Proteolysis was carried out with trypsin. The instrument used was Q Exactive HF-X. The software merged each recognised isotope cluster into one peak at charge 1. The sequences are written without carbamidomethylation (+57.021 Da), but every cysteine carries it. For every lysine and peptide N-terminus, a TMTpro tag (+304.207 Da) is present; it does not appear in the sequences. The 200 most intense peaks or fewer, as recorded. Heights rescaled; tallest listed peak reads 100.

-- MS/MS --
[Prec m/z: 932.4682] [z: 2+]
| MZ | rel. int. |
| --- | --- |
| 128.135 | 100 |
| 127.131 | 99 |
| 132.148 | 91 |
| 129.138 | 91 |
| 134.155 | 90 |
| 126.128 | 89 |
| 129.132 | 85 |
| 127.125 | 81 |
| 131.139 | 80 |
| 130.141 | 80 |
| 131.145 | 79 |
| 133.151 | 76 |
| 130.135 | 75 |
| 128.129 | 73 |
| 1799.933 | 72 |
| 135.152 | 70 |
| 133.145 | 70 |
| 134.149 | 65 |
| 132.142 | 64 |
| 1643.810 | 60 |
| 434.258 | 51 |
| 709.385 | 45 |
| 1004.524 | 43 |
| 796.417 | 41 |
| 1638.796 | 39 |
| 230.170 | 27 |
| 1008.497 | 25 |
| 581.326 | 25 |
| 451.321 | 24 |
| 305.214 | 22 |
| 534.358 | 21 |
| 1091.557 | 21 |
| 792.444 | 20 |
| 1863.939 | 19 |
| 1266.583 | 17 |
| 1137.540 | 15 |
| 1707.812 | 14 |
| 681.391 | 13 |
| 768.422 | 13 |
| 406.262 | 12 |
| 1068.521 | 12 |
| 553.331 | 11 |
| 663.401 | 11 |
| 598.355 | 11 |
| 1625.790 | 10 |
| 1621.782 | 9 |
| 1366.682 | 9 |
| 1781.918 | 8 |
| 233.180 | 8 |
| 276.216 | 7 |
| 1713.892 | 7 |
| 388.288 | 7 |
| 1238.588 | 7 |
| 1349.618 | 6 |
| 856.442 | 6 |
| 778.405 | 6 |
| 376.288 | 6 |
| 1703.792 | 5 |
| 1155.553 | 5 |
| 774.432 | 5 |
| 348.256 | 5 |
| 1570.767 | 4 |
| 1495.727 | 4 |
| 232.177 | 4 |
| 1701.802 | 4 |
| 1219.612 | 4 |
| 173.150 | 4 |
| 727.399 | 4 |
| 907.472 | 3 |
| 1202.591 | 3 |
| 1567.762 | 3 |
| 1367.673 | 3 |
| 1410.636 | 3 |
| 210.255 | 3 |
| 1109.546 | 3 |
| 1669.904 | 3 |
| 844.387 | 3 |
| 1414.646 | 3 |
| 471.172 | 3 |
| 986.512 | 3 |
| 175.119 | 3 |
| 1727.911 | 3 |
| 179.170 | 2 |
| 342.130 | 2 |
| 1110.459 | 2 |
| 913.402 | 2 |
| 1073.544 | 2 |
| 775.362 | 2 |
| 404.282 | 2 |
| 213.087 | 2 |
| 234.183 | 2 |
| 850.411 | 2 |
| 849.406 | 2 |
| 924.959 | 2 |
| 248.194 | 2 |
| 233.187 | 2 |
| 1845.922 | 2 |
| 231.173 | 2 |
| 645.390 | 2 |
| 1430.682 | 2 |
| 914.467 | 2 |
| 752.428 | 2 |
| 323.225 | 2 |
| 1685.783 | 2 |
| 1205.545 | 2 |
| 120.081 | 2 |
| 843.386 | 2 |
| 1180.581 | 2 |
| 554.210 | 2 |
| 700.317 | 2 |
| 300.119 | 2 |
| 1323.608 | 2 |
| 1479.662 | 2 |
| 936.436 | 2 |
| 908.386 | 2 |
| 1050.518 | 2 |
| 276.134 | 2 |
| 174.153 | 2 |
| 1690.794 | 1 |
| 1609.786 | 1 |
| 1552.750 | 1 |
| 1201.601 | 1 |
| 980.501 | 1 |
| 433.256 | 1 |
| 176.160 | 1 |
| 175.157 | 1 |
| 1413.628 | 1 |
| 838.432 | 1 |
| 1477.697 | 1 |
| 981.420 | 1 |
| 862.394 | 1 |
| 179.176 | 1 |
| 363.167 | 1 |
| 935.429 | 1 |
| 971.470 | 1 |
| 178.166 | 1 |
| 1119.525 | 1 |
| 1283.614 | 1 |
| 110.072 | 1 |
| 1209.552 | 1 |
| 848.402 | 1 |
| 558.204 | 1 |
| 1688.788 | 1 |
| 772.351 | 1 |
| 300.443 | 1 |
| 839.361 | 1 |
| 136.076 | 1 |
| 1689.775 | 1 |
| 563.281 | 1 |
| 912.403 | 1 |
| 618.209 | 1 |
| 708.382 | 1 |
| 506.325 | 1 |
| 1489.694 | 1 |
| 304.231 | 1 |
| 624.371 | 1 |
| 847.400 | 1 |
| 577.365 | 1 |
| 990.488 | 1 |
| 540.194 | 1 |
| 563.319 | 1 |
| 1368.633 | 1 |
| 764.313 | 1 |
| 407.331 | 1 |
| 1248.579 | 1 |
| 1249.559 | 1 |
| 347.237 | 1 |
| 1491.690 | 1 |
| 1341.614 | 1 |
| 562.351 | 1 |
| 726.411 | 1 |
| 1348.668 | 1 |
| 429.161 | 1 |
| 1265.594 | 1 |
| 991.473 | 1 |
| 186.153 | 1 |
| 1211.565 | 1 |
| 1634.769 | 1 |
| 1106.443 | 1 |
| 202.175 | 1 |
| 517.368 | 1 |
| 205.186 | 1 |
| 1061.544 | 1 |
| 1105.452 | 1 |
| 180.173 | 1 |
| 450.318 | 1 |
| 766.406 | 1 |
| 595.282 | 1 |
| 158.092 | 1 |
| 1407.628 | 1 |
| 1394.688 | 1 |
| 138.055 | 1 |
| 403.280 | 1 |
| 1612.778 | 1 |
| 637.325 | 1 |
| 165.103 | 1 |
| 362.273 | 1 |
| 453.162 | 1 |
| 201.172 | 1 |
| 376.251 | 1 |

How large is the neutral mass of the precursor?
Evaluating 2 × (m/z − 1.00728) gives 1862.922 Da.

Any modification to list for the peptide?
Yes. What should be reported: oxidation on M9.

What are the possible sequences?
EFQSPDEEM(ox)K
Estimated confidence: 0.99

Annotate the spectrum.
immonium F 120.081 | reporter ion 126.128 | reporter ion 127.125 | reporter ion 127.131 | reporter ion 128.129 | reporter ion 128.135 | reporter ion 129.132 | reporter ion 129.138 | reporter ion 130.135 | reporter ion 130.141 | reporter ion 131.139 | reporter ion 131.145 | reporter ion 132.142 | reporter ion 132.148 | reporter ion 133.145 | reporter ion 133.151 | reporter ion 134.149 | reporter ion 134.155 | reporter ion 135.152 | internal-SPD 300.119 | cleaved tag 305.214 | internal-PDE 342.130 | internal-FQS 363.167 | a1 406.262 | internal-SPDE 429.161 | b1 434.258 | y1 451.321 | internal-PDEE 471.172 | y2-CH4SO 534.358 | a2 553.331 | b2-H2O 563.319 | b2 581.326 | y2 598.355 | internal-PDEEM(ox) 618.209 | y3-CH4SO 663.401 | a3 681.391 | b3 709.385 | y3 727.399 | a4 768.422 | b4-H2O 778.405 | y4-CH4SO 792.444 | b4 796.417 | y4-H2O 838.432 | y4 856.442 | y5-CH4SO 907.472 | y5 971.470 | a6 980.501 | b6-H2O 990.488 | b6-NH3 991.473 | y6-CH4SO 1004.524 | b6 1008.497 | y6-H2O 1050.518 | y6 1068.521 | y7-CH4SO 1091.557 | a7 1109.546 | b7-H2O 1119.525 | b7 1137.540 | y7 1155.553 | y8-CH4SO 1219.612 | a8 1238.588 | b8-H2O 1248.579 | b8-NH3 1249.559 | y8-H2O 1265.594 | b8 1266.583 | y8 1283.614 | b9-CH4SO 1349.618 | y9-CH4SO 1366.682 | b9 1413.628 | y9 1430.682 | precursor 1863.939